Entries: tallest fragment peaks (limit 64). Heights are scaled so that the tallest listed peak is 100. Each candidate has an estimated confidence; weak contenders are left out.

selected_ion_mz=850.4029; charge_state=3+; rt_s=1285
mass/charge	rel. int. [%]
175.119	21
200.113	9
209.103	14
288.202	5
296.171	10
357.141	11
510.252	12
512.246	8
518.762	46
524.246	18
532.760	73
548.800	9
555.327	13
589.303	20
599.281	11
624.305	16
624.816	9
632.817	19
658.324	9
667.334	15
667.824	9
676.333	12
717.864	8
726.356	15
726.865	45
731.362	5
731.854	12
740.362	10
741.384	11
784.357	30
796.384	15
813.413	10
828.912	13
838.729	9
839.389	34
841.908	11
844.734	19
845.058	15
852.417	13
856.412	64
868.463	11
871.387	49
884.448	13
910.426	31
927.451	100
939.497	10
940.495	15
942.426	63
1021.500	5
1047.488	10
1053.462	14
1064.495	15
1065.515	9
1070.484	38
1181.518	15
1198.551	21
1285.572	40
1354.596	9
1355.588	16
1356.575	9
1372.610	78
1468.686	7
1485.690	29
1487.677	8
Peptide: (+43.01)-RLLEGEDAHLSSQQASGQSYSSR (confidence 99%)
Molecular formula: C103H165N35O41 | Monoisotopic mass: 2548.1902 Da | Precursor error: -1.3 ppm | Explained intensity: 75% | Cleavages seen: 16 of 22 | Source protein: Keratin, type I cytoskeletal 16 (KRT16, P08779)
Marked peaks:
y1 175.119
b1 200.113
AH internal 209.103
b2-NH3 296.171
y4 512.246
b9-NH3(2+) 524.246
b9(2+) 532.760
b4 555.327
b10(2+) 589.303
y5 599.281
b11-NH3(2+) 624.305
b11(2+) 632.817
b12-H2O(2+) 667.334
b12-NH3(2+) 667.824
b12(2+) 676.333
b13-H2O(2+) 731.362
b13-NH3(2+) 731.854
b13(2+) 740.362
b6 741.384
y7 784.357
b7-NH3 839.389
precursor-NH3(3+) 844.734
b7 856.412
y8 871.387
b8-NH3 910.426
b8 927.451
y9 942.426
b9-NH3 1047.488
y10-NH3 1053.462
b9 1064.495
y10 1070.484
y11-NH3 1181.518
y11 1198.551
y12 1285.572
y13-H2O 1354.596
y13-NH3 1355.588
y13 1372.610
y14-NH3 1468.686
y14 1485.690

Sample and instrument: Organism of origin: Homo sapiens. Sample conditions: material: lung tissue; clinical group: lung squamous cell carcinoma tumor; method: label-free LC-MS/MS, Q Exactive, basic reversed-phase fractionation; fraction: bRPLC fraction 07. Digested with trypsin. Note that fragmentation was by HCD.